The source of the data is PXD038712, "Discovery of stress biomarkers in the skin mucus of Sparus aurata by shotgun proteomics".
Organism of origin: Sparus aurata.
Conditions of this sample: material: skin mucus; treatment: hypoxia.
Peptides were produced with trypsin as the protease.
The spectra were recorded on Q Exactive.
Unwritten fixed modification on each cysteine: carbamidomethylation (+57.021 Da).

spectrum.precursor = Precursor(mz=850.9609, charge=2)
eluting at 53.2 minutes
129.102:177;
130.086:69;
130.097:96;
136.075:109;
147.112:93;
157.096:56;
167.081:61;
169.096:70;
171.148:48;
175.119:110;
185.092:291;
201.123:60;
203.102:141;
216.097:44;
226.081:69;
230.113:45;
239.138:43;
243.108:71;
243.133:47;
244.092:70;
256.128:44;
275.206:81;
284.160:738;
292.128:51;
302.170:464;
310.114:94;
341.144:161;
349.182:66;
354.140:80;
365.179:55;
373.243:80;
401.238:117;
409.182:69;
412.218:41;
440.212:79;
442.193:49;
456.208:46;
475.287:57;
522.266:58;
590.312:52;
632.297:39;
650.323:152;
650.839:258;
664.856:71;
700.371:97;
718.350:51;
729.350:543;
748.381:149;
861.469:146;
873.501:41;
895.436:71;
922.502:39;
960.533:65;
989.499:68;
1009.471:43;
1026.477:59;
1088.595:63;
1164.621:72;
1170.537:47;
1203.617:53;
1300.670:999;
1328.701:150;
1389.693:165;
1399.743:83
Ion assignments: 147.11 y1 +K, 275.21 y2 +K, 475.29 y4 +AE, 590.31 y5 +D, 748.38 y7 +GT, 861.47 y8 +L, 960.53 y9 +V, 1088.60 y10 +Q, 1203.62 y11 +D, 1300.67 y12 +P, 650.84 y12 2+, 1399.74 y13 +V, 700.37 y13 2+, 203.10 b2 +TT, 302.17 b3 +V, 401.24 b4 +V, 129.10 y1-H2O, 130.09 y1-NH3, 185.09 b2-H2O, 284.16 b3-H2O, 373.24 a4, 201.12 int TV, 216.10 int DQ-CO, 244.09 int DQ, 341.14 int PDQ, 440.21 int VPDQ
Plausible peptides:
  TTVVPDQVLGTDAEKK, probability 99%
Modified residues: none | Explained intensity: 60% | Protein: Crystallin beta-gamma domain containing 1a (crybg1a, A0A671W128) | Precursor neutral mass: 1699.907 Da